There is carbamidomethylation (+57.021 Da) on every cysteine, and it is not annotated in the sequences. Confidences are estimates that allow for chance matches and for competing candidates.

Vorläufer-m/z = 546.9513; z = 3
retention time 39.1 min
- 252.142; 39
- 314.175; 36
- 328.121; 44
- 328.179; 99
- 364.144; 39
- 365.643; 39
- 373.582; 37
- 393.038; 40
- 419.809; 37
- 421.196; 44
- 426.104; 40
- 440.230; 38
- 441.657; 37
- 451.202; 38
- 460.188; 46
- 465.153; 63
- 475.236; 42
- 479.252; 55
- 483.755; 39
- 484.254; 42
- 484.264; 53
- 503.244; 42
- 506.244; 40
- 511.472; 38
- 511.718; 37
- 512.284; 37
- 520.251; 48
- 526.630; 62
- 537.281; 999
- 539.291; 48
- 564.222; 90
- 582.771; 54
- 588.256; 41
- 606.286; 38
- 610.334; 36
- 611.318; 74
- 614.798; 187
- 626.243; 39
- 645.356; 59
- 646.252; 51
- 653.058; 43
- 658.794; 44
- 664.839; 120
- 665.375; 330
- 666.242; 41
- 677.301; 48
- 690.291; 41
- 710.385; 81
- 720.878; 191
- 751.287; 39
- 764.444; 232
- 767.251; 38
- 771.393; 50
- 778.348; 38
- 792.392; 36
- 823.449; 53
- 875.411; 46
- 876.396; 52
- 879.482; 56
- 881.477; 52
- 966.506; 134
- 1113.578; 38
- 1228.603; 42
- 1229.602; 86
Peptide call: PTLVDFSDVKPQHR
Confidence: very strong
Modified residues: none | Error: -12.5 ppm | Bonds covered: 10 of 13 | Cleavage: one end was not made by the enzyme | Order taken from the database: L3-V4, Q12-R14
Explained peaks: 440.230 (y3+), 537.281 (y4+), 665.375 (y5+), 764.444 (y6+), 879.482 (y7+), 966.506 (y8+), 483.755 (y8++), 1113.578 (y9+), 1228.603 (y10+), 614.798 (y10++), 720.878 (y12++), 771.393 (y13++), 875.411 (b8+), 520.251 (y4-NH3+), 475.236 (y8-NH3++), 606.286 (y10-NH3++), 484.254 (y8++ isotope)

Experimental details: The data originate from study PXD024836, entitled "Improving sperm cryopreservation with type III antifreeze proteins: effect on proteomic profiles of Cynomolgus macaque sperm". Recorded for this sample: organism: Macaca fascicularis; material: sperm. The digest was prepared with trypsin. What were the spectra measured on? timsTOF Pro.